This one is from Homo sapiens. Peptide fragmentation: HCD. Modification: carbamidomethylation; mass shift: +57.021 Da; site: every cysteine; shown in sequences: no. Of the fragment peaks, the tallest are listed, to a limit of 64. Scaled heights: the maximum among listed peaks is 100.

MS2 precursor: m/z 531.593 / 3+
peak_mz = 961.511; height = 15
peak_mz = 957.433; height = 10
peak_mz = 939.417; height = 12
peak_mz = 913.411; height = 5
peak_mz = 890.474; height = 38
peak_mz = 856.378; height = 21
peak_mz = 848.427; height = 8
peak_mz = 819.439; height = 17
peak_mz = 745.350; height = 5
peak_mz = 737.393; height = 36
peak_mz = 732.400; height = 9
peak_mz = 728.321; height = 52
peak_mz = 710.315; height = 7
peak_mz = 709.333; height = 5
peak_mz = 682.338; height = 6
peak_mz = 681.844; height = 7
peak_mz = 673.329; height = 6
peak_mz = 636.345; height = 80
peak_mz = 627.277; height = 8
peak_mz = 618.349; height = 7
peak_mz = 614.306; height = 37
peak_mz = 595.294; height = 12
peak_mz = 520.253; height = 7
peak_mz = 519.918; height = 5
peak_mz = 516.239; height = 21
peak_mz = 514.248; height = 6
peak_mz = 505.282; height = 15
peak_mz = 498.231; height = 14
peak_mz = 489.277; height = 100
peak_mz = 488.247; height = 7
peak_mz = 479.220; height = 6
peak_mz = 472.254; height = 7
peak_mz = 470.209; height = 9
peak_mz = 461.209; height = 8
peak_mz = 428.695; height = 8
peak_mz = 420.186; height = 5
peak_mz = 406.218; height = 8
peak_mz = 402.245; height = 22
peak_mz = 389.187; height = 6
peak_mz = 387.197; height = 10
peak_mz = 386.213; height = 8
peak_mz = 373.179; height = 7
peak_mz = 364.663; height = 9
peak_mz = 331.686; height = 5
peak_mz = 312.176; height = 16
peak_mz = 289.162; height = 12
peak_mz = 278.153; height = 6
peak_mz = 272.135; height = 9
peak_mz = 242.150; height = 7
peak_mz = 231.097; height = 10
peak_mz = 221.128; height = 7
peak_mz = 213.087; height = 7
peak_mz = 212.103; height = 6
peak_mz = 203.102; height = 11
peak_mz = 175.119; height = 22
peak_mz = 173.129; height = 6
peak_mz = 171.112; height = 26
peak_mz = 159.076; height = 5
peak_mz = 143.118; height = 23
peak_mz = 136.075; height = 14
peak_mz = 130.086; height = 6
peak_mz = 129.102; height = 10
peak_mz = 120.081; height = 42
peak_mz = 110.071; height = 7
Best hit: TEREPDQTFSLNR [secure, 99%]
Theoretical neutral mass: 1591.7590 Da; Matched intensity: 59%; Backbone bonds with an ion: 10 of 12; Taxon: Homo sapiens; Neutral mass: 1591.757 Da
Peak labels: y4 = 489.277 | y5 = 636.345 | b6 = 728.321 | Imm-F = 120.081 | y6 = 737.393 | y3 = 402.245 | y1 = 175.119 | b7 = 856.378 | b4 = 516.239 | b4-H2O = 498.231 | y2 = 289.162 | b8-H2O = 939.417 | a2 = 203.102 | b2 = 231.097 | b8 = 957.433 | b3 = 387.197 | b6++ = 364.663 | y2-NH3 = 272.135 | b8-H2O++ = 470.209 | b7++ = 428.695 | y7-NH3 = 848.427 | y11++ = 681.844 | b6-H2O = 710.315 | y4-NH3 = 472.254 | b2-H2O = 213.087 | a4 = 488.247 | y11-NH3++ = 673.329 | b8++ = 479.220